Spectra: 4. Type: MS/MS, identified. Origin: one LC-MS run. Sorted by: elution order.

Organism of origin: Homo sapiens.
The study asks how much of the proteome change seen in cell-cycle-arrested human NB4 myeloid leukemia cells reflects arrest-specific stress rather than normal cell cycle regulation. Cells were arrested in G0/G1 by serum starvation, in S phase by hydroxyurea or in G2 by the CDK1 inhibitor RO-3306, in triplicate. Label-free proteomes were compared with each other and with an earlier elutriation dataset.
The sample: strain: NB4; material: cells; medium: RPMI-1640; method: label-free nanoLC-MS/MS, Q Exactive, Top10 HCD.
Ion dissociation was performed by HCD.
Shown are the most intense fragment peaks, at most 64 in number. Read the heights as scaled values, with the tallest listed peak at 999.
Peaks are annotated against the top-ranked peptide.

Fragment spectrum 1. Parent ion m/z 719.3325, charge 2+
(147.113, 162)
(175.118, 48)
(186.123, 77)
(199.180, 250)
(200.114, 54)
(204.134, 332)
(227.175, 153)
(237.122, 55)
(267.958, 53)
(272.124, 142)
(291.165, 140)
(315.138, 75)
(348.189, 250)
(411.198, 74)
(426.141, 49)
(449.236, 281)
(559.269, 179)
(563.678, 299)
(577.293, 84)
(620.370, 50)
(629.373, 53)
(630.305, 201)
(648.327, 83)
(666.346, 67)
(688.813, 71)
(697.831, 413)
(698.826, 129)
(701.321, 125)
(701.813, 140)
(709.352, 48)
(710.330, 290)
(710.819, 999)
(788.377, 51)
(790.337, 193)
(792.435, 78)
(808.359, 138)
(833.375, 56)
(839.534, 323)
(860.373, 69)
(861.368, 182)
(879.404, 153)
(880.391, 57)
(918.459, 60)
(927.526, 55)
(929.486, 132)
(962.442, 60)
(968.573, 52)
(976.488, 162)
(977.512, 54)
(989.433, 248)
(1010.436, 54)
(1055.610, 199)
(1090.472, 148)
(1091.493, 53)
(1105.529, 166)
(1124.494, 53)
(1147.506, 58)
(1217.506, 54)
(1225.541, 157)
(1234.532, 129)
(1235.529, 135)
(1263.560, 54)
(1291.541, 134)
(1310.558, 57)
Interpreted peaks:
y1 +K: 147.11
y2 +G: 204.13
y3 +S: 291.17
y4 +G: 348.19
y5 +T: 449.24
y6 +Q: 577.29
y7 +A: 648.33
y8 +C(cam): 808.36
y9 +A: 879.40
y10 +M: 1010.44
b1 +(carb)-R: 200.11
b2 +D: 315.14
b4 +LM: 559.27
b5 +A: 630.31
b6 +C(cam): 790.34
b7 +A: 861.37
b8 +Q: 989.43
b9 +T: 1090.47
b10 +G: 1147.51
b11 +S: 1234.53
b12 +G: 1291.54
y2-H2O: 186.12
y11-H2O: 1105.53
b3-NH3: 411.20
b11-NH3: 1217.51
a7: 833.38
a12: 1263.56
precursor-H2O^2: 710.33
precursor-NH3^2: 710.82
b11 13C: 1235.53
Peptide candidates:
- (carb)-RDLMAC(cam)AQTGSGK	0.99
Share of listed intensity explained: 58%

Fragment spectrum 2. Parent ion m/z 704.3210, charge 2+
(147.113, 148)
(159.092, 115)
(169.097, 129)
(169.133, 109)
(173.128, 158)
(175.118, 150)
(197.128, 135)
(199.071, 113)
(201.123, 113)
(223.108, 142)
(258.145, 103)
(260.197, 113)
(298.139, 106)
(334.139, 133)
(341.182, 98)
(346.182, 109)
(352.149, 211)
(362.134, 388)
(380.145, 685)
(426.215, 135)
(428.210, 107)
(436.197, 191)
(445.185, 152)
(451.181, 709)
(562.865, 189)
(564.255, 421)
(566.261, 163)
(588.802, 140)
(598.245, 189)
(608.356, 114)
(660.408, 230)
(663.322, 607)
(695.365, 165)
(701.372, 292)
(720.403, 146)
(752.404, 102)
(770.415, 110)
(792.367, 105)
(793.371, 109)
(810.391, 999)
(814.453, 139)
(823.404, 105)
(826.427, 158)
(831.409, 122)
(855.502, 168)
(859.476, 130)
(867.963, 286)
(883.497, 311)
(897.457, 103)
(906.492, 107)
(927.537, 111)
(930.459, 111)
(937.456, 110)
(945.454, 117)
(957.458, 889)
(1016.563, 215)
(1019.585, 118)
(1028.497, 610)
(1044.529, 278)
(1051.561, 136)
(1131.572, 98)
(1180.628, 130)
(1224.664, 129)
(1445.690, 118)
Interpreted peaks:
y1 +R: 175.12
y3 +TC(cam): 436.20
y4 +Q: 564.26
y5 +V: 663.32
y6 +F: 810.39
y7 +F: 957.46
y8 +A: 1028.50
b3 +(ac)-SSY: 380.15
b4 +A: 451.18
b5 +F: 598.25
y6-NH3: 793.37
b2-H2O: 199.07
b3-H2O: 362.13
a3: 352.15
Peptide candidates:
- (ac)-SSYAFFVQTC(cam)R	0.99
Share of listed intensity explained: 47%
Probably co-isolated: VRQDLASLPAELINQIGNR [z=3] - y3 346.18, b7 770.42, y7 814.45, b8 883.50, y8 927.54, b11 1180.63, y11 1224.66

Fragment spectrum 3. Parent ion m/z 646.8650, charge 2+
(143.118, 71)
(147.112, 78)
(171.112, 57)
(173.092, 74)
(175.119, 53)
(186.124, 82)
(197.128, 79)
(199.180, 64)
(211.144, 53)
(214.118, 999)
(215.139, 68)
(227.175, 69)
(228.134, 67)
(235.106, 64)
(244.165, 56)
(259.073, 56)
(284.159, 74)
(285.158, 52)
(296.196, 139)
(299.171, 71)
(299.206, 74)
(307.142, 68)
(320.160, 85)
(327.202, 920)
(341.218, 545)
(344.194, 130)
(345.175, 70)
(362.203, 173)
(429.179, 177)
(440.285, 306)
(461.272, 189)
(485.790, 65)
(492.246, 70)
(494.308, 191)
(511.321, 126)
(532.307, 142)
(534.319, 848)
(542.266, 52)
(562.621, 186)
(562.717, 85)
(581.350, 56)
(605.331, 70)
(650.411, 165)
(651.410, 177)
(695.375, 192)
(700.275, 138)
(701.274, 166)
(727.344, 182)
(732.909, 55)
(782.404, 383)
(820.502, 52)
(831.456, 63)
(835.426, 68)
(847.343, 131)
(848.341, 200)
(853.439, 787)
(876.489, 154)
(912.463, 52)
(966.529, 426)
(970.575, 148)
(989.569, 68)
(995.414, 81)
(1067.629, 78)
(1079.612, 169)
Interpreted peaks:
y1 +K: 147.11
y3 +QS: 362.20
y4 +V: 461.27
y5 +A: 532.31
y6 +Y: 695.38
y7 +S: 782.40
y8 +A: 853.44
y9 +L: 966.53
y10 +L: 1079.61
b2 +(carb)-AV: 214.12
b3 +L: 327.20
b4 +L: 440.29
b5 +A: 511.32
y3-H2O: 344.19
y3-NH3: 345.18
y8-H2O: 835.43
a2: 186.12
a3: 299.21
internal AV-CO: 143.12
internal AV: 171.11
internal LL-CO: 199.18
internal LL: 227.18
internal VQ: 228.13
internal YA: 235.11
internal AVQ: 299.17
Peptide candidates:
- (carb)-AVLLASYAVQSK	0.99
Share of listed intensity explained: 53%

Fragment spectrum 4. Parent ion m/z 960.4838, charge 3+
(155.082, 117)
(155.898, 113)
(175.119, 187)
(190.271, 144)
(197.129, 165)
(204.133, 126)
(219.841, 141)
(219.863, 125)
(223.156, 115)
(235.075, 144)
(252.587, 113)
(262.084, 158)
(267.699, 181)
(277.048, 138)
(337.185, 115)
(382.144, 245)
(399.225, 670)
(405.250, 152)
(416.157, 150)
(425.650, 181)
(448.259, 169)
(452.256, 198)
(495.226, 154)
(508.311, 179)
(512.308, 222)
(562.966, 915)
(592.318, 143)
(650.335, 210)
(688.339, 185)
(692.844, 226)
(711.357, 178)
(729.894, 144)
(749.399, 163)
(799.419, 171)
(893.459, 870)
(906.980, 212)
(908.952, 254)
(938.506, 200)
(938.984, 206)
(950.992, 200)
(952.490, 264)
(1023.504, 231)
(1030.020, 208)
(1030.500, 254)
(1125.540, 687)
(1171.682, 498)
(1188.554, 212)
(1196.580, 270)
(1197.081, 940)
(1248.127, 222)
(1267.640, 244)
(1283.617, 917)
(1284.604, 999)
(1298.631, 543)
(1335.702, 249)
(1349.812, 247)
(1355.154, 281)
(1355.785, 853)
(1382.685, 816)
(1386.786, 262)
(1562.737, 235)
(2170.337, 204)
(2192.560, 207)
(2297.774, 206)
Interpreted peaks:
y1 +R: 175.12
y5: 650.34
y6 +V: 749.40
y8 +SG: 893.46
y10 +TM: 1125.54
y11 +A: 1196.58
y12 +S: 1283.62
y13 +V: 1382.69
y22^2: 1197.08
b12^2: 692.84
y22-NH3^2: 1188.55
Peptide candidates:
- (carb)-KLTTPTYGDLNHLVSATMSGVTTC(cam)LR	0.90
Share of listed intensity explained: 29%